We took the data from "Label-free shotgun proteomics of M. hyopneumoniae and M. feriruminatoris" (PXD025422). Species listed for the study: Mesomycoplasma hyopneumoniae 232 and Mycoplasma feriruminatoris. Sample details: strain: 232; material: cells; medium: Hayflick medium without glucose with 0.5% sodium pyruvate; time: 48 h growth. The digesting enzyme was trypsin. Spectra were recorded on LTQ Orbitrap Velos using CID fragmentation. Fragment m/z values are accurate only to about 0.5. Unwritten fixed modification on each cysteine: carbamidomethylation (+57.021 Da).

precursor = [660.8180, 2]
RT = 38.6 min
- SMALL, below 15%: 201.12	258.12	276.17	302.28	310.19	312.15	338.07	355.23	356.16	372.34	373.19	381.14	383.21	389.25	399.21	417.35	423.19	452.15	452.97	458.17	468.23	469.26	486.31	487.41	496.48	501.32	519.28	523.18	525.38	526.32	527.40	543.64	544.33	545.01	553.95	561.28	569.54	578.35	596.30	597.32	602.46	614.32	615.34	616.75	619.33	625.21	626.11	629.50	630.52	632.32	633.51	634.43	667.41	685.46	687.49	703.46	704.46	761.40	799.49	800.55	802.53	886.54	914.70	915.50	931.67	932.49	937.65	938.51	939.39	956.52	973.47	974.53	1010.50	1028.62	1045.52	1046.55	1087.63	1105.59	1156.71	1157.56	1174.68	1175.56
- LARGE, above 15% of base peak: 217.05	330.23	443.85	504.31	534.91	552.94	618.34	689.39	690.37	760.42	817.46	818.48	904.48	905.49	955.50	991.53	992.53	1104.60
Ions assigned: y2 = 276.17; y5 = 618.34; y6 = 689.39; y7 = 760.42; y8 = 817.46; y9 = 904.48; y10 = 991.53; y11 = 1104.60; y11(2+) = 552.94; b2 = 217.05; b3 = 330.23; b4 = 417.35; b6 = 561.28; b7 = 632.32; b8 = 703.46; b10 = 932.49; b11 = 1045.52; b12 = 1174.68; y9-H2O = 886.54; y9-H2O(2+) = 443.85; y10-H2O = 973.47; y11-NH3 = 1087.63; b3-H2O = 312.15; b4-H2O = 399.21; b7-H2O = 614.32; b10-NH3 = 915.50; b12-NH3 = 1157.56; a3 = 302.28; b5-H2O or y4-H2O = 486.31; b5 or y4 = 504.31; b7-H2O+i = 615.34; y5+i = 619.33; y6+i = 690.37; b8+i = 704.46; y7+i = 761.40; y8+i = 818.48; y9+i = 905.49; y10+i = 992.53; b11+i = 1046.55; y11+i = 1105.59; b12+i = 1175.56
Ranking:
- SEISSGAANDIEK (near certain)
Error: +0.7 ppm | Bonds covered: 10 of 12 | Measured neutral mass: 1319.621 Da